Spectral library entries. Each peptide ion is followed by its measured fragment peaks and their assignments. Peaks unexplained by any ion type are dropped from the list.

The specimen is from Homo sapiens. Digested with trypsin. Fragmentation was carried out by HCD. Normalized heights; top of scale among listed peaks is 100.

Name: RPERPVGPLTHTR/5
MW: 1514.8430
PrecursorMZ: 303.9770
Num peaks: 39
110.072 15 H immonium
112.088 16 R-NH3 immonium
127.088 13 internal-GP-CO
155.082 11 internal-GP
157.109 8 y1-H2O
175.120 25 y1
183.150 35 internal-PL-CO
198.112 19 y3-H2O^2
207.118 29 y3^2
211.147 8 internal-PL
237.135 6 b2-NH3
239.115 19 internal-TH
242.144 12 y6^3
248.636 13 y4-H2O^2
254.163 84 b2
257.642 20 y4^2
268.142 27 internal-ER-H2O
270.158 37 b4^2
276.168 39 y2
286.153 12 internal-ER
310.171 8 b5-NH3^2
314.184 13 y5^2
318.684 44 b5^2
353.706 11 y6-H2O^2
362.711 10 y6^2
365.195 20 b3-H2O
368.219 27 b6^2
382.219 5 y7-H2O^2
383.204 9 b3
395.217 10 y3-H2O
396.730 50 b7^2
413.228 52 y3
480.261 6 internal-PERP
496.266 12 y4-H2O
514.277 100 y4
522.283 21 b4-NH3
609.350 10 y5-H2O
627.361 32 y5
636.353 7 internal-PERPVG
Posterior probability: 0.99

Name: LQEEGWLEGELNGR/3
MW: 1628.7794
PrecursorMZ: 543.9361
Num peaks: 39
158.093 7 y1-NH3
159.077 4 internal-EG-CO
159.092 20 W immonium
169.061 5 internal-EG-H2O
175.120 16 y1
187.072 9 internal-EG
215.116 4 y2-NH3
215.140 8 internal-LE-CO
225.124 7 b2-NH3
228.136 4 internal-LN
232.142 18 y2
240.099 4 internal-QE-H2O
242.151 12 b2
243.135 13 internal-LE
244.110 11 internal-GW
258.110 6 internal-QE
298.105 8 internal-EEG-H2O
300.155 4 internal-LEG
316.116 6 internal-EEG
329.159 17 y3-NH3
346.185 34 y3
355.142 6 internal-EGW-H2O
357.193 3 internal-GWL
371.195 5 b3
373.152 4 internal-EGW
387.153 3 internal-QEE
442.243 6 y4-NH3
459.270 65 y4
588.314 13 y5
627.326 4 y6-H2O
628.310 5 y6-NH3
645.335 100 y6
715.345 4 a6
725.328 5 b6-H2O
726.320 7 b6-NH3
743.340 7 b6
756.367 19 y7-H2O
774.379 39 y7
887.464 5 y8
Posterior probability: 0.99